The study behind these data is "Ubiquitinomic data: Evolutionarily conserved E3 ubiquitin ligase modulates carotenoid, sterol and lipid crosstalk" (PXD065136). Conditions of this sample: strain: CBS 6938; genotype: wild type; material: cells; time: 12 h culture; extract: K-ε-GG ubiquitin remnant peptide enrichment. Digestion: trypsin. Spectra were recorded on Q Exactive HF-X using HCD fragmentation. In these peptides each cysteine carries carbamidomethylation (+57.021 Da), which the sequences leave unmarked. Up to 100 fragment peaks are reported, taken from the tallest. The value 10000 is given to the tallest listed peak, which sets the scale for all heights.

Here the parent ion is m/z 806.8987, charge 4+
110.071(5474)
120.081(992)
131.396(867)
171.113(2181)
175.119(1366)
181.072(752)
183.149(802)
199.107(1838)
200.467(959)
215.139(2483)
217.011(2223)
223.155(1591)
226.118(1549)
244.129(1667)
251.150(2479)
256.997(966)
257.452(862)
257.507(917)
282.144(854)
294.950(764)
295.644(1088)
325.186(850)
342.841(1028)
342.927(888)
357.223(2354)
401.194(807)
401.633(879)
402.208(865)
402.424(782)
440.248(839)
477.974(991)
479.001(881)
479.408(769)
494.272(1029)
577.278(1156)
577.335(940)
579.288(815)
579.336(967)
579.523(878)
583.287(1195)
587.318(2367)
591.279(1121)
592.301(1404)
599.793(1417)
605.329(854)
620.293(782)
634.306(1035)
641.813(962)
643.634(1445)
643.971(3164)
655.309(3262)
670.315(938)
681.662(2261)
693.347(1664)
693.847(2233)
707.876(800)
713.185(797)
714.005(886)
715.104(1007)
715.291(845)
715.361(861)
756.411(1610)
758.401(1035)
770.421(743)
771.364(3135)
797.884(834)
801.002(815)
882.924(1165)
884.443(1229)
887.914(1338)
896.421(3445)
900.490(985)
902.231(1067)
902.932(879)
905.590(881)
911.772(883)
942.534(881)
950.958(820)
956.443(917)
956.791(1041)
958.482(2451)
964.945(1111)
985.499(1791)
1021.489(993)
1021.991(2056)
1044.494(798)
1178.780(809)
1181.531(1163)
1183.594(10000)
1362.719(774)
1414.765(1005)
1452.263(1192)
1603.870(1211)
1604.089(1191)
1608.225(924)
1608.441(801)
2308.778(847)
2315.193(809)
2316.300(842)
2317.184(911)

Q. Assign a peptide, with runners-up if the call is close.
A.
* AATLHYICNHQPFTHHLPTTLTSSSFSR (0.99)

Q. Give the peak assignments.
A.
1183.594	y11
110.071	imm. H
896.421	b15++
655.309	b11++
643.971	b16+++ 13C
771.364	y7
958.482	y17++
1021.991	b17++ 13C
985.499	y9
244.129	b3
226.118	b3-H2O
643.634	b16+++
592.301	y11++
175.119	y1
887.914	b15-NH3++
884.443	y8
583.287	y5
591.279	b10++
964.945	b16++
956.791	y24+++
494.272	b5
1021.489	b17++
120.081	imm. F
670.315	y6
956.443	b16-NH3++
1044.494	b9
620.293	int PFTHH
770.421	b7

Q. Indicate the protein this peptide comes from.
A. Putative metallopeptidase (A0A0F7SXI7), residues 264 to 291.

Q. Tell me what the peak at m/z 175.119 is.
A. Ion: y1. m/z: 175.119. Corresponds to the last residue (R), charge 1+.

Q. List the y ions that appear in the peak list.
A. y1, y5, y6, y7, y8, y9, y11, y17 and y24.

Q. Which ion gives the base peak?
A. That peak, m/z 1183.594, is y11: the last 11 residues (PTTLTSSSFSR), charge 1+.